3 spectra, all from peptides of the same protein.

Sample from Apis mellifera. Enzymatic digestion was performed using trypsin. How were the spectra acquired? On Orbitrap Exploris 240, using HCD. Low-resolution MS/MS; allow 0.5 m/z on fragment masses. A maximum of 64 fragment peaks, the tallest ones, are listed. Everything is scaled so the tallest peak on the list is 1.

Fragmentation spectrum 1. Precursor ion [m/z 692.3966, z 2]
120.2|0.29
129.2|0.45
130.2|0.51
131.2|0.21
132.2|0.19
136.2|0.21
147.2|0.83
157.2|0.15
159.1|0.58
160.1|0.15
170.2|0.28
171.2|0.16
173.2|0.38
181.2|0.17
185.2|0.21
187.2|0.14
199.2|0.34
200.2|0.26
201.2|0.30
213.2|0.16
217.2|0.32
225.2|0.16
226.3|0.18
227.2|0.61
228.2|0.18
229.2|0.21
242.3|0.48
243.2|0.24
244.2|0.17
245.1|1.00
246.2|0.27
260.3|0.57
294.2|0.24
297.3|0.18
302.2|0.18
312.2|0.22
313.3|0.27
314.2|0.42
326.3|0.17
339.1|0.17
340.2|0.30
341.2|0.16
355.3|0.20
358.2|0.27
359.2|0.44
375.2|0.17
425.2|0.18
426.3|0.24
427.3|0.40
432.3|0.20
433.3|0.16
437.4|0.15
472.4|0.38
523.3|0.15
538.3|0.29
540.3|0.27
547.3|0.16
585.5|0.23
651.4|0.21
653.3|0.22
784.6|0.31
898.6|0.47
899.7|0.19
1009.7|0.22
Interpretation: EDLQNAQLLVIK
Confidence: high, 99%
Fragment assignments:
mz,ion
129.2,y1-H2O
130.2,y1-NH3
147.2,y1
217.2,a2
227.2,b2-H2O
242.3,y2-H2O
245.1,b2
260.3,y2
340.2,b3-H2O
358.2,b3
359.2,y3
472.4,y4
585.5,y5
653.3,b6-H2O
784.6,y7
898.6,y8
899.7,y8+i
1009.7,y9-NH3

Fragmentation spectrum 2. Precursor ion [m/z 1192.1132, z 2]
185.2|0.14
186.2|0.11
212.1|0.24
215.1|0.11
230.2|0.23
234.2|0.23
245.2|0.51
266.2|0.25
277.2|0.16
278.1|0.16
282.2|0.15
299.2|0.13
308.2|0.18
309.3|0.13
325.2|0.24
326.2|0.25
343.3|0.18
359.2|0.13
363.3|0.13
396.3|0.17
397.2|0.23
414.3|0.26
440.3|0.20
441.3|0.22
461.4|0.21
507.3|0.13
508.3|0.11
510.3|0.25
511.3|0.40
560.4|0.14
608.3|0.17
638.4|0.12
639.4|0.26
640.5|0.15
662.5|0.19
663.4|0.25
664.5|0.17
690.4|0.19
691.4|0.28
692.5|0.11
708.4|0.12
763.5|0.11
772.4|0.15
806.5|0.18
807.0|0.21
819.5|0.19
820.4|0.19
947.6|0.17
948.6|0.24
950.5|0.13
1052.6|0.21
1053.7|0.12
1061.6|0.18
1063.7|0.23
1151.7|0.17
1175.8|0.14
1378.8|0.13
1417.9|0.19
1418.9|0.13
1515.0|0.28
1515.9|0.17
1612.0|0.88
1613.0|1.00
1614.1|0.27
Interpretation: QTLANPM(+15.99)PPPASVLTSSDVNISK
Confidence: high, 99%
Fragment assignments:
mz,ion
212.1,b2-H2O
230.2,b2
234.2,y2
325.2,b3-H2O
326.2,b3-NH3
343.3,b3
396.3,b4-H2O
414.3,b4
461.4,y4
510.3,b5-H2O
511.3,b5-NH3
560.4,y5
772.4,b7
806.5,y16^2
948.6,b9-H2O
950.5,y9
1063.7,y10 or b10
1417.9,y14
1418.9,y14+i
1515.0,y15
1515.9,y15+i
1612.0,y16
1613.0,y16+i

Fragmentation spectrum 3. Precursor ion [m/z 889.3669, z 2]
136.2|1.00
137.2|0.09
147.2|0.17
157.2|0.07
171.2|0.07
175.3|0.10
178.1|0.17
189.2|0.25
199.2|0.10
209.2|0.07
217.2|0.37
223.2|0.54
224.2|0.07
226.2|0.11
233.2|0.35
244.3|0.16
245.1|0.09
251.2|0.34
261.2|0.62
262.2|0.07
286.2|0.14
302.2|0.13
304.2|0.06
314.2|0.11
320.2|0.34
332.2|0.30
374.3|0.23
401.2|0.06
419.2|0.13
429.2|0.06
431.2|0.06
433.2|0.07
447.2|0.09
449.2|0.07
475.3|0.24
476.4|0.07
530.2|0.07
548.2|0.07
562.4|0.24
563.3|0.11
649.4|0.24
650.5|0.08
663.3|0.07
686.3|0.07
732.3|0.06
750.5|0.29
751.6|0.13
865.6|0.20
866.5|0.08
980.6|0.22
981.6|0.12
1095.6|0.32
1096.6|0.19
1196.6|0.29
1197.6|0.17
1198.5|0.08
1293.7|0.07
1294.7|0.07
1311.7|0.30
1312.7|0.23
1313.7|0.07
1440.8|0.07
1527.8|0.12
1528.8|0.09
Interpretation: YSSEDTDDDTSSTINK
Confidence: high, 99%
Fragment assignments:
mz,ion
147.2,y1
223.2,a2
233.2,b2-H2O
244.3,y2-NH3
251.2,b2
261.2,y2
320.2,b3-H2O
374.3,y3
433.2,y8^2
449.2,b4-H2O
475.3,y4
476.4,y4+i
548.2,y10^2
562.4,y5
563.3,y5+i
649.4,y6
650.5,y6+i
732.3,y7-H2O
750.5,y7
751.6,y7+i
865.6,y8
866.5,y8+i
980.6,y9
981.6,y9+i
1095.6,y10
1096.6,y10+i
1196.6,y11
1197.6,y11+i
1293.7,y12-H2O
1294.7,y12-NH3
1311.7,y12
1312.7,y12+i
1440.8,y13
1527.8,y14
1528.8,y14+i

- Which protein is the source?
  LEM domain-containing protein 2 (LOC724620, A0A7M7L9C2).

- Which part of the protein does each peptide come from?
  YSSEDTDDDTSSTINK (57-72), QTLANPMPPPASVLTSSDVNISK (83-105), EDLQNAQLLVIK (465-476).

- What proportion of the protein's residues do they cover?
  Coverage 6% (51/813 residues).